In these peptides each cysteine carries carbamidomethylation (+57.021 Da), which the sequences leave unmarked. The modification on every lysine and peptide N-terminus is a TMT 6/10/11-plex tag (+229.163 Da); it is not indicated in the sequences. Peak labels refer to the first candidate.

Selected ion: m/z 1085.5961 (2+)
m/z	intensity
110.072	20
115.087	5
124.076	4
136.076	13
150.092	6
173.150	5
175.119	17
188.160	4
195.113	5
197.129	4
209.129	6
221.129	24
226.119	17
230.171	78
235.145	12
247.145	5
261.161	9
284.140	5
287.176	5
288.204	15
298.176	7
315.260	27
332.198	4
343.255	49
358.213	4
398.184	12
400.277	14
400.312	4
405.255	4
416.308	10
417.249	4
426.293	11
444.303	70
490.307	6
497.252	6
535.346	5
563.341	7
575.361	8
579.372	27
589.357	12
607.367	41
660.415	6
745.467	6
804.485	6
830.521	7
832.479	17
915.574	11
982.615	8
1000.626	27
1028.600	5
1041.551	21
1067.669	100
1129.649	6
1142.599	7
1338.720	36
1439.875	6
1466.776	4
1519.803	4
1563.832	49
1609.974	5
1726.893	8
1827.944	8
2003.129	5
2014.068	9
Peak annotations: 175.119 = y(1), 288.204 = y(2), 417.249 = y(3), 1041.551 = y(8), 1142.599 = y(9), 1338.720 = y(11), 1466.776 = y(12), 1563.832 = y(13), 1726.893 = y(14), 1827.944 = y(15), 343.255 = b(1), 444.303 = b(2), 607.367 = b(3), 832.479 = b(5), 1028.600 = b(7), 1129.649 = b(8), 426.293 = b(2)-H2O, 589.357 = b(3)-H2O, 315.260 = a(1), 416.308 = a(2), 579.372 = a(3), 804.485 = a(5), 197.129 = internal-PV, 226.119 = internal-PQ, 284.140 = internal-PW, 298.176 = internal-PVT, 398.184 = internal-PWN, 497.252 = internal-PWNV, 136.076 = Imm-Y, 230.171 = tag ion
Ranked matches: {"LTYPQPVTPWNVQELR": 0.99}
PTMs: only the fixed ones | Molecular formula: C98[13C]4H157N24[15N]O27 | Calculated mass: 2169.1785 Da | Precursor error: -0.4 ppm | Cleavages seen: 10 of 15 | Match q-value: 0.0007 | Species: Homo sapiens | Measured neutral mass: 2169.178 Da | Residues whose order the peaks leave open: P6-V7, P9-Q13

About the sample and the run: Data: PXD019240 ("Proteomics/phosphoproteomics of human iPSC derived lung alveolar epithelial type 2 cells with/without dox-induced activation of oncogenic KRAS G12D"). Sample species: Homo sapiens. Sample details: strain: iPSC line with NKX2-1 GFP and SFTPC tdTomato reporters; material: iPSC-derived alveolar epithelial type 2 cells; genotype: doxycycline-inducible KRAS G12D in AAVS1; extract: whole proteome; tmt mix: doxycycline vs vehicle. Digestion protease: trypsin. MS used: Q Exactive HF-X. Where isotope peaks gave a fragment's charge, it was converted to its singly charged m/z.